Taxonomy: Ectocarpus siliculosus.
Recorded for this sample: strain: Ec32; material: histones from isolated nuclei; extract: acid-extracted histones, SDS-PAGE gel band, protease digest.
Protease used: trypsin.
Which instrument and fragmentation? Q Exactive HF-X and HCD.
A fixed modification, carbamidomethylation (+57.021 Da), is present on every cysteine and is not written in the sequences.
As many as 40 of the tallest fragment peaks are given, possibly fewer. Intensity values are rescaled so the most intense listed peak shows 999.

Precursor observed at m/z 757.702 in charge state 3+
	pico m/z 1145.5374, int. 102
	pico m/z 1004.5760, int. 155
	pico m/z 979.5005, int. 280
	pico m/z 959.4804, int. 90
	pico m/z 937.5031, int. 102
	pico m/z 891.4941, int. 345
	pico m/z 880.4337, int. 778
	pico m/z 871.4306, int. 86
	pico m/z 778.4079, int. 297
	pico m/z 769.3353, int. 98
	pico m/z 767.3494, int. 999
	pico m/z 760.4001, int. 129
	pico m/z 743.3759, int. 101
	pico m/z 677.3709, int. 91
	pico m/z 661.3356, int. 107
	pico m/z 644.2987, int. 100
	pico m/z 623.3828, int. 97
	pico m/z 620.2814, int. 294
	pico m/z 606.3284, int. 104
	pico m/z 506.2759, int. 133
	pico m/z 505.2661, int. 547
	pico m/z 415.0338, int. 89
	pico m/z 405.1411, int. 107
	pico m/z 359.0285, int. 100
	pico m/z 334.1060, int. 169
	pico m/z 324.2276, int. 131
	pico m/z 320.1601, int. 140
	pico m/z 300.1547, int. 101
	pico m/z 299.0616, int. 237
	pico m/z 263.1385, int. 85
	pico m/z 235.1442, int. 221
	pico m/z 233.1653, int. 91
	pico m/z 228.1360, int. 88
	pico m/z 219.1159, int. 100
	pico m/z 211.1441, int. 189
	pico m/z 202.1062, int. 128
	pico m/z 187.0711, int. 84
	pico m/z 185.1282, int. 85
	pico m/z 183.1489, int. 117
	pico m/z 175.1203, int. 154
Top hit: VYGLNNVQAGEM[Oxidation]VIFDCGLR - 0.99
Matched intensity: 53%
Cleavages seen: 9 of 19
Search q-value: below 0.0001
Peaks accounted for: y6 at 767.3494; y7 at 880.4337; y5 at 620.2814; y8 at 979.5005; a2 at 235.1442; internal-GEM[Oxidation] at 334.1060; y1 at 175.1203; b3 at 320.1601; b7 at 760.4001; internal-AGEM[Oxidation] at 405.1411; b6 at 661.3356; b7-NH3 at 743.3759; b6-NH3 at 644.2987; internal-LN at 228.1360; b8-NH3 at 871.4306; b2 at 263.1385; internal-GE at 187.0711
Likely co-fragmented peptide: LADPLLLTATPGFGK (2+), giving b2 at 185.1282; b3 at 300.1547; y6 at 606.3284; y8 at 778.4079; y9 at 891.4941; y10 at 1004.5760